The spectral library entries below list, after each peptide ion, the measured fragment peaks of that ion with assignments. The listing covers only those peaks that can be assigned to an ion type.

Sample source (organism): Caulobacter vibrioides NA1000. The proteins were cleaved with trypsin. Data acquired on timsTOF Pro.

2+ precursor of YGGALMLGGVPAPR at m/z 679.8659
221.091 7 b2
278.111 11 b3
321.154 10 a4
343.205 2 y3
349.153 16 b4
423.238 4 y4-17
434.239 6 a5
440.262 42 y4
462.235 16 b5
539.330 4 y5
565.279 4 a6
593.273 14 b6
596.351 25 y6
653.373 100 y7
671.363 4 p-17(2+)
706.360 4 b7
745.368 2 b8-18
763.373 3 b8
766.457 74 y8
897.503 48 y9
919.473 3 b10
1010.583 7 y10
1081.630 2 y11
1138.644 2 y12
P(correct): 99%

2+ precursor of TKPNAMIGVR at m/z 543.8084
331.214 1 y3
444.293 2 y4
512.276 1 b5
575.328 2 y5
643.329 1 b6
646.372 9 y6
738.391 1 b7-18
760.411 9 y7
840.455 1 y8-17
857.464 100 y8
968.547 2 y9-17
985.567 5 y9
1086.606 24 p
P(correct): 99%

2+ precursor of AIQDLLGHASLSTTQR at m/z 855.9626
428.212 1 b4
500.764 3 y9(2+)
505.278 2 y4
541.302 3 b5
577.308 3 y11-17(2+)
592.314 3 y5
711.403 1 b7
792.420 11 y7
863.456 8 y8
919.497 2 b9
1000.526 1 y9
1057.544 13 y10
1170.627 5 y11
1710.913 100 p
P(correct): 99%

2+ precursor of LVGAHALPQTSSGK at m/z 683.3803
213.159 2 b2
291.166 3 y3
322.185 2 int. HAL
378.198 1 y4
436.226 1 y9-17(2+)
450.282 5 a5
478.275 3 b5
479.246 2 y5
513.270 5 y10(2+)
513.774 6 y10(2+) isotope
521.318 2 a6
549.311 11 b6
577.302 7 y12(2+)
626.839 5 y13(2+)
627.342 5 y13(2+) isotope
634.405 3 a7
644.388 3 b7-18
662.397 11 b7
674.372 5 p-18(2+)
704.356 17 y7
817.442 8 y8
887.524 1 b9
888.480 6 y9
988.561 2 b10
1025.543 8 y10
1153.599 3 y12
1162.621 2 b12
1365.749 100 p
P(correct): 99%